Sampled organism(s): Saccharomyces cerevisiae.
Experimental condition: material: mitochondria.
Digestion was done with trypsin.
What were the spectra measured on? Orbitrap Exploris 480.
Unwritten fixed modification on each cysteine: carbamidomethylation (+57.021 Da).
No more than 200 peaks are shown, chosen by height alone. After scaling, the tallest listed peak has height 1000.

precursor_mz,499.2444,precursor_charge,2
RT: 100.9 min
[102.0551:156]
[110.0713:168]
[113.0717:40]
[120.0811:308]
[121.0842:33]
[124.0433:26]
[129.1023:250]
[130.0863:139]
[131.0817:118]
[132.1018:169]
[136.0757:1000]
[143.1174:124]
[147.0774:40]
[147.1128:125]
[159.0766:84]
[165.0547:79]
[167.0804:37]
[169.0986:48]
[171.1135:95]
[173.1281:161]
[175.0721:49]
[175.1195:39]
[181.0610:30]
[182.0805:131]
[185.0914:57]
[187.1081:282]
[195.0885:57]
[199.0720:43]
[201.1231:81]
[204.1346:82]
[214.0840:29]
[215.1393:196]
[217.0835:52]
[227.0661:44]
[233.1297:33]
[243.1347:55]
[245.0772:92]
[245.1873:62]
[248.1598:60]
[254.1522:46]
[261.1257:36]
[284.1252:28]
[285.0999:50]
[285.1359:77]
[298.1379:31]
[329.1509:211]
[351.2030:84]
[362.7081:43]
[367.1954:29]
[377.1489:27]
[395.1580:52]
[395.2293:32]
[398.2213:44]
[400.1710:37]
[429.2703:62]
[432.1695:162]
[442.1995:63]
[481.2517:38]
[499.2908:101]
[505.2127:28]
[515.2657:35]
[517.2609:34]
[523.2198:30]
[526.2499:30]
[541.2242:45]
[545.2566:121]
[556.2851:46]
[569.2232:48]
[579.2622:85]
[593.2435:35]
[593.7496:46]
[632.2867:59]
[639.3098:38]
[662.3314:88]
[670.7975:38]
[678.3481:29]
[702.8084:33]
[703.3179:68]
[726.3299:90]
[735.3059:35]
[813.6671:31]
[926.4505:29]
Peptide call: ASIFHM[Oxidation]LY - 95%
Calculated monoisotopic mass: 996.4739 Da | Mass error: +0.4 ppm | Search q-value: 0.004 | Protein match: COX3 mRNA-specific translational activator PET494 (PET494, P07390) | Protein positions: 193-200 | Precursor neutral mass: 996.474 Da
Fragment ions:
182.0805,y1
442.1995,y3
579.2622,y4
726.3299,y5
926.4505,y7
159.0766,b2
556.2851,b5
703.3179,b6
662.3314,y5-CH4SO
254.1522,b3-H2O
131.0817,a2
398.2213,internal IFH
432.1695,internal FHM[Oxidation]
545.2566,internal IFHM[Oxidation]
110.0713,immonium H
120.0811,immonium F
136.0757,immonium Y
121.0842,immonium F iso1